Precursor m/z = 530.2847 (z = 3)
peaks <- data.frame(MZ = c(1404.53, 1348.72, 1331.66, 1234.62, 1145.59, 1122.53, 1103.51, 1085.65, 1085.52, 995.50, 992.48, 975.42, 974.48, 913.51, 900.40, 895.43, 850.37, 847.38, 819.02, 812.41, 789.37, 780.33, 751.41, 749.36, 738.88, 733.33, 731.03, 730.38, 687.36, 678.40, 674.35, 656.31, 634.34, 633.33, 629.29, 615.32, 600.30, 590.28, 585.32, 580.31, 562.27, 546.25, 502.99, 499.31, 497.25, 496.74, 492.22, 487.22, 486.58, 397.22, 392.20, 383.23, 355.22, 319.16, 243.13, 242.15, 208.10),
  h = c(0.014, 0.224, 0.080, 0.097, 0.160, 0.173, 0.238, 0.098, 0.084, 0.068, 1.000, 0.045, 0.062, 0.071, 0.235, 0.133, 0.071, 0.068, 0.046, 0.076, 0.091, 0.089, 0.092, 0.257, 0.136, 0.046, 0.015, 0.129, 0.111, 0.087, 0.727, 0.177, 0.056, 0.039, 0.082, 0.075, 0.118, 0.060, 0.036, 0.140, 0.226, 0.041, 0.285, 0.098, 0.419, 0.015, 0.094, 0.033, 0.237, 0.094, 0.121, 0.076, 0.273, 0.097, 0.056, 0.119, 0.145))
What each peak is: y3 (319.16); y5 (633.33); y7 (895.43); y8 (992.48); y8++ (496.74); y10 (1234.62); y11++ (674.35); b2 (242.15); y4-H2O (487.22); y5-H2O (615.32); y9-H2O (1103.51)
Rank 1: LQLLEPFDKWDGK
Probability: 99%
Mods: none | Monoisotopic mass: 1587.8297 Da | Mass error: +1.6 ppm | Cleavages seen: 6 of 12 | Observed mass: 1587.832 Da | Residues whose order the peaks leave open: L1-Q2, L4-E5, F7-D8, K9-W10, D11-K13

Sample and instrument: Sample from Homo sapiens. Proteolysis was carried out with trypsin. The data come from timsTOF Pro. Where isotope peaks gave a fragment's charge, it was converted to its singly charged m/z.